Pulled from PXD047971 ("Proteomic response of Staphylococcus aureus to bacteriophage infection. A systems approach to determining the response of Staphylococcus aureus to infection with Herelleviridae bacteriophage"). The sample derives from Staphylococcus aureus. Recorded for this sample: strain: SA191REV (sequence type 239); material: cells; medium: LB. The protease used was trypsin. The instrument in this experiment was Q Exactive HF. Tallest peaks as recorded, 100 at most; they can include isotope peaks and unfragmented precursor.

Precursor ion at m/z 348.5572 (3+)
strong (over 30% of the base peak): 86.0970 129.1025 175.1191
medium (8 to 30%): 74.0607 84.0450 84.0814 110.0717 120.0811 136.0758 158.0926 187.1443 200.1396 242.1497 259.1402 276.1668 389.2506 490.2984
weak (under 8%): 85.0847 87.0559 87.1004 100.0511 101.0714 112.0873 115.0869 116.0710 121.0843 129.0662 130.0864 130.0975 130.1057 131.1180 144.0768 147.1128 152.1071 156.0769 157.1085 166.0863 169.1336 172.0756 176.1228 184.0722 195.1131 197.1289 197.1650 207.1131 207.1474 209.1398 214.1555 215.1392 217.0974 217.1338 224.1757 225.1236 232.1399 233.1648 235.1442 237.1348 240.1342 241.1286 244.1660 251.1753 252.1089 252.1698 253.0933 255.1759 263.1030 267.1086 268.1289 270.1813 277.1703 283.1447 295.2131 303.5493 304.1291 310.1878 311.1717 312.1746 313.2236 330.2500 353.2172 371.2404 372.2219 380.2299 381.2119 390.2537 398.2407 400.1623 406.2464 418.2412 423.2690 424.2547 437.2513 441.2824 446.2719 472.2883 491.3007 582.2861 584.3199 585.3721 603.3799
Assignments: 74.0607: T immonium; 84.0450: Q-NH3 immonium; 84.0814: K-NH3 immonium; 85.0847: K-NH3 immonium isotope; 86.0970: L/I immonium; 87.1004: L/I immonium isotope; 101.0714: Q immonium; 112.0873: R-NH3 immonium; 157.1085: y1-H2O; 158.0926: y1-NH3; 175.1191: y1; 176.1228: y1 isotope; 187.1443: internal IT-CO; 197.1289: internal IT-H2O; 200.1396: b2; 214.1555: internal LQ-CO; 215.1392: internal IT; 242.1497: internal LQ; 259.1402: y2-NH3; 276.1668: y2; 277.1703: y2 isotope; 295.2131: b3-H2O; 313.2236: b3; 371.2404: y3-H2O; 372.2219: y3-NH3; 389.2506: y3; 390.2537: y3 isotope; 423.2690: b4-H2O; 424.2547: b4-NH3; 441.2824: b4; 472.2883: y4-H2O; 490.2984: y4; 491.3007: y4 isotope; 585.3721: y5-H2O; 603.3799: y5
Likeliest peptide: AKLQITLTR
Confidence in the match: very strong, 99%
Modifications: none; Molecular formula: C46H86N14O13; Cleavages seen: 7 of 8; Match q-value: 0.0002